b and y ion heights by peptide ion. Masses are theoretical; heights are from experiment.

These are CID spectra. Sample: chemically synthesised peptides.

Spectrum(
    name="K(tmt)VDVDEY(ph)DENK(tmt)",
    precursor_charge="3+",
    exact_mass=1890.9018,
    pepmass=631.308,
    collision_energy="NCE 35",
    ions=[(229.170, 1, "b2²⁺"), (245.663, 3, "y2²⁺"), (286.684, 2, "b3²⁺"), (310.184, 2, "y3²⁺"), (336.218, 1, "b4²⁺"), (367.698, 2, "y4²⁺"), (376.276, 38, "y1"), (393.732, 2, "b5²⁺"), (457.334, 5, "b2"), (458.253, 11, "b6²⁺"), (489.213, 9, "y5²⁺"), (490.319, 19, "y2"), (553.734, 13, "y6²⁺"), (572.361, 11, "b3"), (579.768, 20, "b7²⁺"), (611.247, 100, "y7²⁺"), (619.361, 51, "y3"), (637.281, 2, "b8²⁺"), (660.782, 6, "y8²⁺"), (671.429, 6, "b4"), (701.802, 18, "b9²⁺"), (718.295, 5, "y9²⁺"), (734.388, 5, "y4"), (758.824, 7, "b10²⁺"), (767.829, 5, "y10²⁺"), (786.456, 6, "b5"), (915.498, 4, "b6"), (977.418, 3, "y5"), (1106.460, 5, "y6")]
)

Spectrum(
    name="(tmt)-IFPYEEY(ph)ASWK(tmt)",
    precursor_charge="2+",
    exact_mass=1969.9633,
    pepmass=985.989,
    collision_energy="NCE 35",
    ions=[(343.254, 49, "b1"), (376.276, 26, "y1"), (490.323, 85, "b2"), (562.355, 13, "y2"), (587.375, 4, "b3"), (649.387, 19, "y3"), (692.805, 4, "y8²⁺"), (720.424, 10, "y4"), (741.331, 16, "y9²⁺"), (750.439, 28, "b4"), (814.865, 18, "y10²⁺"), (879.481, 23, "b5"), (963.454, 36, "y5"), (1008.524, 11, "b6"), (1092.496, 7, "y6"), (1251.554, 6, "b7"), (1322.591, 12, "b8"), (1384.602, 17, "y8"), (1409.623, 4, "b9"), (1481.655, 100, "y9"), (1595.702, 5, "b10"), (1628.724, 48, "y10")]
)

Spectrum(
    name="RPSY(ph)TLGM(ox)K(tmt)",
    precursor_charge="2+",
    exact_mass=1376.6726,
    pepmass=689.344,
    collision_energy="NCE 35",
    ions=[(254.161, 100, "b2"), (341.193, 5, "b3"), (343.139, 5, "b5²⁺"), (347.212, 1, "y4²⁺"), (376.276, 69, "y1"), (397.736, 7, "y5²⁺"), (399.681, 5, "b6²⁺"), (428.192, 8, "b7²⁺"), (519.251, 7, "y6²⁺"), (523.311, 17, "y2"), (562.767, 39, "y7²⁺"), (580.333, 19, "y3"), (584.223, 12, "b4"), (611.293, 23, "y8²⁺"), (693.417, 2, "y4"), (794.464, 5, "y5"), (798.355, 11, "b6"), (855.376, 9, "b7"), (1002.411, 22, "b8"), (1037.494, 13, "y6"), (1124.526, 86, "y7"), (1221.579, 24, "y8")]
)

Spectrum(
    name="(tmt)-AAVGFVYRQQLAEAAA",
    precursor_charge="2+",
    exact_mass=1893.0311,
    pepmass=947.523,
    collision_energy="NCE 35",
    ions=[(301.207, 4, "b1"), (372.244, 8, "b2"), (471.313, 10, "b3"), (528.334, 5, "b4"), (547.321, 3, "b8²⁺"), (611.351, 2, "b9²⁺"), (675.403, 25, "b5"), (731.922, 13, "b11²⁺"), (767.441, 32, "b12²⁺"), (774.471, 13, "b6"), (797.423, 1, "y15²⁺"), (801.410, 1, "y8"), (831.962, 66, "b13²⁺"), (867.480, 55, "b14²⁺"), (902.999, 100, "b15²⁺"), (937.534, 2, "b7"), (957.511, 3, "y9"), (1093.636, 4, "b8"), (1120.575, 8, "y10"), (1219.643, 5, "y11"), (1221.694, 2, "b9"), (1349.753, 3, "b10"), (1366.711, 3, "y12"), (1423.733, 14, "y13"), (1462.837, 3, "b11"), (1522.801, 6, "y14"), (1533.874, 2, "b12"), (1593.838, 5, "y15")]
)

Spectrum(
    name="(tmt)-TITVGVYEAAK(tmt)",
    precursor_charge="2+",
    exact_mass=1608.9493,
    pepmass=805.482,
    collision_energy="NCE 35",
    ions=[(331.218, 23, "b1"), (376.276, 36, "y1"), (444.302, 28, "b2"), (447.313, 27, "y2"), (483.777, 2, "y7²⁺"), (518.350, 46, "y3"), (545.350, 47, "b3"), (644.418, 47, "b4"), (647.393, 26, "y4"), (701.440, 64, "b5"), (810.456, 22, "y5"), (909.524, 18, "y6"), (963.571, 21, "b7"), (966.546, 100, "y7"), (1065.614, 36, "y8"), (1092.614, 34, "b8"), (1163.651, 24, "b9"), (1166.662, 45, "y9"), (1234.688, 21, "b10"), (1279.746, 23, "y10")]
)

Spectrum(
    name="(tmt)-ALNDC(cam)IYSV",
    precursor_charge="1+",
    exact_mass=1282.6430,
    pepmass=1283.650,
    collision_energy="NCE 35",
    ions=[(414.291, 5, "b2"), (528.334, 8, "b3"), (643.361, 74, "b4"), (803.392, 51, "b5"), (916.476, 66, "b6"), (983.450, 1, "y8"), (1079.539, 100, "b7"), (1166.571, 48, "b8")]
)

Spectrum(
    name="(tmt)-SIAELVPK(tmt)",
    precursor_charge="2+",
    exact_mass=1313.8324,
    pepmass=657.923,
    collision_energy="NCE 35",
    ions=[(317.202, 21, "b1"), (343.244, 2, "y4²⁺"), (376.276, 11, "y1"), (407.765, 1, "y5²⁺"), (430.286, 29, "b2"), (473.328, 100, "y2"), (499.826, 1, "y7²⁺"), (501.323, 12, "b3"), (572.397, 16, "y3"), (630.366, 32, "b4"), (685.481, 11, "y4"), (743.450, 35, "b5"), (814.524, 12, "y5"), (842.518, 62, "b6"), (885.561, 10, "y6"), (998.645, 5, "y7")]
)

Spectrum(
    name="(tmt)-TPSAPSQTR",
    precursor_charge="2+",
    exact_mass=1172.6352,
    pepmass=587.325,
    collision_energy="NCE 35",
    ions=[(175.119, 4, "y1"), (294.659, 1, "y5²⁺"), (330.177, 2, "y6²⁺"), (331.218, 36, "b1"), (422.220, 1, "y8²⁺"), (491.257, 3, "y4"), (515.303, 9, "b3"), (659.347, 4, "y6"), (746.379, 4, "y7"), (770.425, 5, "b6"), (843.432, 100, "y8"), (898.483, 6, "b7"), (999.531, 6, "b8")]
)